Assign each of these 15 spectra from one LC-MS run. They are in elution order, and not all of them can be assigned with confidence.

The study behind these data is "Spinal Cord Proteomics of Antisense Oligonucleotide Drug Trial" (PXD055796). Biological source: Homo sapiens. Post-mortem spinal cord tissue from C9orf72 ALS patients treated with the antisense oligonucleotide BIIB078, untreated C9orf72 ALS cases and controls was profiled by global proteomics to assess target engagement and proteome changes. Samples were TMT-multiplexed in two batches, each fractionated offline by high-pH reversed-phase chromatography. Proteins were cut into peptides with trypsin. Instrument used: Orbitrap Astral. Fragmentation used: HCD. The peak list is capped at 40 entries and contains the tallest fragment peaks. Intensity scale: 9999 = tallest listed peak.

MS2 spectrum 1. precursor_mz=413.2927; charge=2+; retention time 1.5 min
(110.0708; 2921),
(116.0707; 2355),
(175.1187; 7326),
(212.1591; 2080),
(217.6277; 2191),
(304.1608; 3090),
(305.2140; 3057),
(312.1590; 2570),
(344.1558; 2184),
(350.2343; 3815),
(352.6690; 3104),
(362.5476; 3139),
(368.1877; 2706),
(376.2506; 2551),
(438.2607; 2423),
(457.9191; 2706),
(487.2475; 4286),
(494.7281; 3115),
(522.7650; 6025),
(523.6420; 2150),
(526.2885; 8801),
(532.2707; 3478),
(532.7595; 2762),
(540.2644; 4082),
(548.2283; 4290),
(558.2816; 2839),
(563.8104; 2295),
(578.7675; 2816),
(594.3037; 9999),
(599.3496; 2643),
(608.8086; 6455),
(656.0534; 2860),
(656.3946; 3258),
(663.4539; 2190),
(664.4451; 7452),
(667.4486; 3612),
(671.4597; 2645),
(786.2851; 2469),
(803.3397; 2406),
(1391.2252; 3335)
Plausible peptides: no peptide assigned

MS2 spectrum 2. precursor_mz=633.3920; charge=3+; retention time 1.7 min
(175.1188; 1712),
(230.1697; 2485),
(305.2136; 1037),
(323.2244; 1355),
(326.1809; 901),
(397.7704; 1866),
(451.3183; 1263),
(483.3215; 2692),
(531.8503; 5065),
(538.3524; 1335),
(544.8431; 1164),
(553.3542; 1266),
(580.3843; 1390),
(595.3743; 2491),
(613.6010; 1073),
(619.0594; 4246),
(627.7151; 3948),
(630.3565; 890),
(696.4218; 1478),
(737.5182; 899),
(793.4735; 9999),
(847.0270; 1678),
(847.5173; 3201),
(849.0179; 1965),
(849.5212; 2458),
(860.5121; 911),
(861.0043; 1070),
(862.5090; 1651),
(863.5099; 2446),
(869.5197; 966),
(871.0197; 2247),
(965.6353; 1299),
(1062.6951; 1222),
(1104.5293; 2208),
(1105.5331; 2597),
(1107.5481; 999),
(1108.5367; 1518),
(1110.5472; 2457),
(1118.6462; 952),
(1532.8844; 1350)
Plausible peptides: unassigned

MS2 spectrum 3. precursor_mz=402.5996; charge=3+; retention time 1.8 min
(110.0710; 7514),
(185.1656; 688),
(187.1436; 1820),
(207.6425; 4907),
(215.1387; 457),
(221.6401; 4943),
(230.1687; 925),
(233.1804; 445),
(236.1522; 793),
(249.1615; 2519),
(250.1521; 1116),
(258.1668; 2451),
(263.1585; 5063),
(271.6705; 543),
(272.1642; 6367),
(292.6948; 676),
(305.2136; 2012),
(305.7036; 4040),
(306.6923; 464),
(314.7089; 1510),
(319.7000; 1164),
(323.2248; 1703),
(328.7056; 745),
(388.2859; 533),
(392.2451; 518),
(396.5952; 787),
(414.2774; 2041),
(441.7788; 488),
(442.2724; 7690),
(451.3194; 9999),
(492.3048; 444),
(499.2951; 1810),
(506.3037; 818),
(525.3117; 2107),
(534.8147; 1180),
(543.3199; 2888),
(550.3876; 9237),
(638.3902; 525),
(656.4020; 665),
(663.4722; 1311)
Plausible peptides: no reliable match

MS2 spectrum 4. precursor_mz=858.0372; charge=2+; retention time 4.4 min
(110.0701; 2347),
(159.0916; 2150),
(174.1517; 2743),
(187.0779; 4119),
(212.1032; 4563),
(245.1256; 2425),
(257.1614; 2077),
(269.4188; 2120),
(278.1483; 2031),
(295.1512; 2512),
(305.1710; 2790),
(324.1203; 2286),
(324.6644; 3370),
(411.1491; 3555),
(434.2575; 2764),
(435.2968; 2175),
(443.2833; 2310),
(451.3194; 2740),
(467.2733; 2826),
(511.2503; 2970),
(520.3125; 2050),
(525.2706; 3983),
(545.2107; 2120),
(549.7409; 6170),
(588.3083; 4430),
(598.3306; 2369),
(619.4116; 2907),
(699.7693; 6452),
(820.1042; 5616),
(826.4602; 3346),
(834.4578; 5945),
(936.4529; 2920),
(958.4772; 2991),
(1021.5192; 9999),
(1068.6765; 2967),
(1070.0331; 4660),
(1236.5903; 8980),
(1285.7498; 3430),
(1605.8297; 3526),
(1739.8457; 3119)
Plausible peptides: unidentified

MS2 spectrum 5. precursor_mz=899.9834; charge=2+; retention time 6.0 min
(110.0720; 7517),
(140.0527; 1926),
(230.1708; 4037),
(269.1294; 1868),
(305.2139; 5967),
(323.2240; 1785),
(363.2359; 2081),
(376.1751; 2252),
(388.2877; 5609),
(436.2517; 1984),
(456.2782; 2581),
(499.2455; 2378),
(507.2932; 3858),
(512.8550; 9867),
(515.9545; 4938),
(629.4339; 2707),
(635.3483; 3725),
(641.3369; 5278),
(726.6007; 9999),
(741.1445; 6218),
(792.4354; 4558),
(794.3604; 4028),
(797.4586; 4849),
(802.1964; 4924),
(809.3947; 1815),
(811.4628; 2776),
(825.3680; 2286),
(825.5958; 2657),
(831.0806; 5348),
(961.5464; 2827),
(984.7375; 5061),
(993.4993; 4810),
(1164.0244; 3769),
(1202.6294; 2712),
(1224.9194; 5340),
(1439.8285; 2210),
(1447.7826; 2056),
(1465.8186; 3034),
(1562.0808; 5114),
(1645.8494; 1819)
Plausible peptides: no peptide assigned

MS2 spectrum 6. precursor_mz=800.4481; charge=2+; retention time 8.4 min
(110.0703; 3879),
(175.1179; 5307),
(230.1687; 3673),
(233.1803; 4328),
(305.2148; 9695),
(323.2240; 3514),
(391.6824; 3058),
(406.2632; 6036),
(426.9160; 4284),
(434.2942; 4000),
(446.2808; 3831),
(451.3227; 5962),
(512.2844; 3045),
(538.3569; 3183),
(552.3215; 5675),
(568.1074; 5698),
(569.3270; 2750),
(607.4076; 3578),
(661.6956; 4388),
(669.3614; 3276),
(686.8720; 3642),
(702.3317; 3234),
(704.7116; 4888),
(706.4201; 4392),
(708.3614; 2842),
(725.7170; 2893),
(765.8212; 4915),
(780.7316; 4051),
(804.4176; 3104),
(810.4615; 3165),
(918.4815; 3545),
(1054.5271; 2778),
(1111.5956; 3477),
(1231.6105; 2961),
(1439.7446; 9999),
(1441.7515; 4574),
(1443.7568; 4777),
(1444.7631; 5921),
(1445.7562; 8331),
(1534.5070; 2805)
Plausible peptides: {"[+304.2071]-TYIQC[+57.0215]IAAISR": "moderate"}
Fragment assignments: y1 175.12; cleaved tag 305.21; b1 406.26; y4 446.28; b2 569.33; b4 810.46; y8 918.48

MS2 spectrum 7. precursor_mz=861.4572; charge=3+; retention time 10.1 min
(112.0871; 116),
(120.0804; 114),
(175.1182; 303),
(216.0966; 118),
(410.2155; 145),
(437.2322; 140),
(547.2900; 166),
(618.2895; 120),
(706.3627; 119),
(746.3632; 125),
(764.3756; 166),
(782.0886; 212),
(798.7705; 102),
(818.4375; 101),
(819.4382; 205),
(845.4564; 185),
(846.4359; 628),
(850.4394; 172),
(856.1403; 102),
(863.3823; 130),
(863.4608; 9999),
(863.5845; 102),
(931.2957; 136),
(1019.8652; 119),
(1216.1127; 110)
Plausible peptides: no peptide assigned

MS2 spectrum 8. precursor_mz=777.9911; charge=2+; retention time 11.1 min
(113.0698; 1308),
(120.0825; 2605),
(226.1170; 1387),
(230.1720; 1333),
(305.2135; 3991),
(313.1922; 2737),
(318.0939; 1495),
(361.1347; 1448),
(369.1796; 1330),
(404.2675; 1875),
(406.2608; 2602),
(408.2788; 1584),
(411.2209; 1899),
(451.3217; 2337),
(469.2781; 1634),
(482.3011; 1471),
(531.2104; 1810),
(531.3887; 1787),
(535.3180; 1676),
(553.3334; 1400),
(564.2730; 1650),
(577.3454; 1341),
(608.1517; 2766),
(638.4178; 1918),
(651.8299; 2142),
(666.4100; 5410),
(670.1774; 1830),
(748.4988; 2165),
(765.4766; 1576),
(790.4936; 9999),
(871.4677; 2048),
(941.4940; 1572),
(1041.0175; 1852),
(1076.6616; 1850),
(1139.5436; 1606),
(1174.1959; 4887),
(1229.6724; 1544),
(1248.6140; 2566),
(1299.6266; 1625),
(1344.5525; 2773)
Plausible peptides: {"[+304.2071]-TFLVPEIK[+304.2071]": "low"}
Fragment assignments: imm F 120.08; cleaved tag 305.21; b1 406.26; y1 451.32; b2-H2O 535.32; b2 553.33; a3 638.42; b3 666.41; b4 765.48; y4 790.49

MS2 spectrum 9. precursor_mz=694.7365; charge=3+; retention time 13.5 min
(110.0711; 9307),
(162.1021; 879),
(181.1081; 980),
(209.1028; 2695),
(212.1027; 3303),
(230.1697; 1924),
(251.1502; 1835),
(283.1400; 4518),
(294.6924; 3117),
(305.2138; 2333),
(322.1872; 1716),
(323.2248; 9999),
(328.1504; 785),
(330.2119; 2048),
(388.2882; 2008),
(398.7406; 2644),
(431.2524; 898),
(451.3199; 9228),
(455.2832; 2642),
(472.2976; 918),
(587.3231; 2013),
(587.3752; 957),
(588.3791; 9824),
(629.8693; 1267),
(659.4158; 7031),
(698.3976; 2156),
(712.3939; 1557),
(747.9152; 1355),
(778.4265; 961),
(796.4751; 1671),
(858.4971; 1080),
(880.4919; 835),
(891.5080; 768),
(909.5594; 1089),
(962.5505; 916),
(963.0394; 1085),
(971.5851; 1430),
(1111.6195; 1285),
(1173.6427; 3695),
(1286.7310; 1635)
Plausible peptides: unknown

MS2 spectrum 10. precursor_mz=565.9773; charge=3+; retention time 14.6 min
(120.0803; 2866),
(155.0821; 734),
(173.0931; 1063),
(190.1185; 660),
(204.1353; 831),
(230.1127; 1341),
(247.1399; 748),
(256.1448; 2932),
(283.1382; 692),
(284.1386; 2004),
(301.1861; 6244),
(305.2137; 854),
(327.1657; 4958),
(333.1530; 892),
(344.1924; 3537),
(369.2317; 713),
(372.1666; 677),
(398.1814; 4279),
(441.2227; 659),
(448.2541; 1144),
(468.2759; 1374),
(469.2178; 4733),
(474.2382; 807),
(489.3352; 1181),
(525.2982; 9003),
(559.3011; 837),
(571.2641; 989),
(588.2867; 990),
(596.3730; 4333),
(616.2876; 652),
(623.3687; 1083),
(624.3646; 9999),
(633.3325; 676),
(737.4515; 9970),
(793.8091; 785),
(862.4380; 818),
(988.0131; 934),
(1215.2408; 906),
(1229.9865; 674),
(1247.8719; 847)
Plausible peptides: unknown

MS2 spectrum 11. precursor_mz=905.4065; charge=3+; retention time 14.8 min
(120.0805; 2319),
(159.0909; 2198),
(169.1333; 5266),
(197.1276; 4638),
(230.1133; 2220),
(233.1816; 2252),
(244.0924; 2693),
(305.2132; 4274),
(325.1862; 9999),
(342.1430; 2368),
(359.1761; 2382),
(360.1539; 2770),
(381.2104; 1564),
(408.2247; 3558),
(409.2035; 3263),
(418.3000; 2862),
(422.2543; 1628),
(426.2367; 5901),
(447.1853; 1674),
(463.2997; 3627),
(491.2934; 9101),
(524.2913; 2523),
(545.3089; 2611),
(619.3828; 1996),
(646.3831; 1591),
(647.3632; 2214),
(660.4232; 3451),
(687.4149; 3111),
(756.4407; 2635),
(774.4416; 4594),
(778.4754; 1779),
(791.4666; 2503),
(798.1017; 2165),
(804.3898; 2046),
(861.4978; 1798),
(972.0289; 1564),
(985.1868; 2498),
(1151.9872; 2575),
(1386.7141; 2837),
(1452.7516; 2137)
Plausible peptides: no confident match

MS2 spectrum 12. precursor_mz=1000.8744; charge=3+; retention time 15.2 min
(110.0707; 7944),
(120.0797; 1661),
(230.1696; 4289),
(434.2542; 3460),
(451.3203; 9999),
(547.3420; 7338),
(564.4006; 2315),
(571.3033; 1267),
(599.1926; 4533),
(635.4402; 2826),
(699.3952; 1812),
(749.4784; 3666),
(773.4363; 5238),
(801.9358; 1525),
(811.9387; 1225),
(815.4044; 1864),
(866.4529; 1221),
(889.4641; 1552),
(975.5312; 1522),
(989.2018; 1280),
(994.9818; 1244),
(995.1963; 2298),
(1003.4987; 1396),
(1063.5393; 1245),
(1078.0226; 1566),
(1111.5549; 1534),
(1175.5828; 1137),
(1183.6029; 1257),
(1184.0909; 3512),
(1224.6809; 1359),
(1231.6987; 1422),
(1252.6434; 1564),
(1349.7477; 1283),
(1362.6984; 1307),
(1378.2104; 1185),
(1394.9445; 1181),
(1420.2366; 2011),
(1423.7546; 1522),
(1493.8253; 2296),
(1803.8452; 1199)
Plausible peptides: {"[+304.2071]-ELPEPLFTFNHFNDFVNAIK[+304.2071]": "very high"}
Chemical formula: C130[13C]14H212N28[15N]4O37 | Calculated mass: 2999.6042 Da | Backbone bonds with an ion: 11 of 19 | Order not shown by the fragments: P3-E4, P5-T8, N10-F12, N13-D14, F15-V16
Fragment assignments: imm H 110.07; imm F 120.08; b1 434.25; y1 451.32; b2 547.34; y2 564.40; y3 635.44; y4 749.48; b4 773.44; y11^2+ 811.94; b14-NH3^2+ 994.98; precursor-NH3^3+ 995.20; b14^2+ 1003.50; b17^2+ 1183.60; y8 1224.68; b8 1231.70

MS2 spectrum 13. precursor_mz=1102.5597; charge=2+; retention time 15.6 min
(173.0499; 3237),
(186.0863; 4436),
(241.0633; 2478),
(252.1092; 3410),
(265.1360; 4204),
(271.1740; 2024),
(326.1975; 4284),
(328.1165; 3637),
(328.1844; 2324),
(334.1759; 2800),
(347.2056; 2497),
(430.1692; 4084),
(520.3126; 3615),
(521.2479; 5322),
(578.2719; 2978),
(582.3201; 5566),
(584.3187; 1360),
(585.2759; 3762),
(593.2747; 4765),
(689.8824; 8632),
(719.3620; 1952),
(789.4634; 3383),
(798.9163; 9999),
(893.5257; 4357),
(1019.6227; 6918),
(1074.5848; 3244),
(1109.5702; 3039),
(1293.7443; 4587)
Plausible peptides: not identified

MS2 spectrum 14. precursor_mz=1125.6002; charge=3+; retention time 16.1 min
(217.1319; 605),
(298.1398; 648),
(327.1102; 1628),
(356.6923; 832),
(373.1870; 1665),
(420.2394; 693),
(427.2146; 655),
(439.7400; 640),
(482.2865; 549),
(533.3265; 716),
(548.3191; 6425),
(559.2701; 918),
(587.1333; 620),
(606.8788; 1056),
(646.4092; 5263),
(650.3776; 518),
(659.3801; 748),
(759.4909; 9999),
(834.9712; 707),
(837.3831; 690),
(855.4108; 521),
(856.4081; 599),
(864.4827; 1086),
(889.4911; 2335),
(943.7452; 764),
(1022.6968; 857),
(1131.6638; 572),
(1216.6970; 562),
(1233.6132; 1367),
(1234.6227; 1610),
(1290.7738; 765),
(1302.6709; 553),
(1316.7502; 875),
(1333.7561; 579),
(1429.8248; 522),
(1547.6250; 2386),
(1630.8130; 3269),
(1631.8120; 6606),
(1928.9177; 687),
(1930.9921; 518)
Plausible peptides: {"[+304.2071]-DILLPFQGQLDSIPVSNPSC[+57.0215]PMIPLYR": "high"}
Chemical formula: C147[13C]7H245N35[15N]2O43S2 | Calculated mass: 3373.7739 Da | Backbone bonds with an ion: 11 of 26 | Order not shown by the fragments: P5-Q7, G8-Q9, D11-I13, P14-N17, P18-C20, P21-I23, P24-R27
Fragment assignments: int PFQ 373.19; b1 420.24; b2 533.33; y4 548.32; b3 646.41; b4 759.49; y7 889.49; b7 1131.66; y10 1233.61; y10 13C 1234.62; b9 1316.75; b10 1429.82; y14 1630.81; y17-NH3 1928.92

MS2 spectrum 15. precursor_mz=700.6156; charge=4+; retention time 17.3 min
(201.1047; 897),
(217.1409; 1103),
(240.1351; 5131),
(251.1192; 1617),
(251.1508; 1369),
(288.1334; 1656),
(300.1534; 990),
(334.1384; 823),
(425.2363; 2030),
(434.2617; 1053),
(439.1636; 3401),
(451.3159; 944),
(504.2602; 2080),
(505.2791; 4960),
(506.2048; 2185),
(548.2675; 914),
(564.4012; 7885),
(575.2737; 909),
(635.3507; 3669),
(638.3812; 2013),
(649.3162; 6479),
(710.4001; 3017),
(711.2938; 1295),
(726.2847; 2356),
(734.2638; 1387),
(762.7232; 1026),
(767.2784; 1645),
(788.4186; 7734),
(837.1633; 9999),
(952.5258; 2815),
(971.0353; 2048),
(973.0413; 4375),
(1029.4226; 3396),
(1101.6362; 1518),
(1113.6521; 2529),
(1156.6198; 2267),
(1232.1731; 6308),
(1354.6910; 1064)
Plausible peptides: {"[+304.2071]-EYIIEGFENMPAAFMGMLK[+304.2071]": "high"}
Chemical formula: C116[13C]14H201N23[15N]4O34S3 | Calculated mass: 2798.4342 Da | Backbone bonds with an ion: 6 of 18 | Order not shown by the fragments: E1-I3, I4-E5, G6-F7, E8-M10, P11-M17
Fragment assignments: int PAA 240.14; int IEG 300.15; int EGF 334.14; y1 451.32; y2 564.40; y9^2+ 635.35; b3 710.40; b5 952.53; b7 1156.62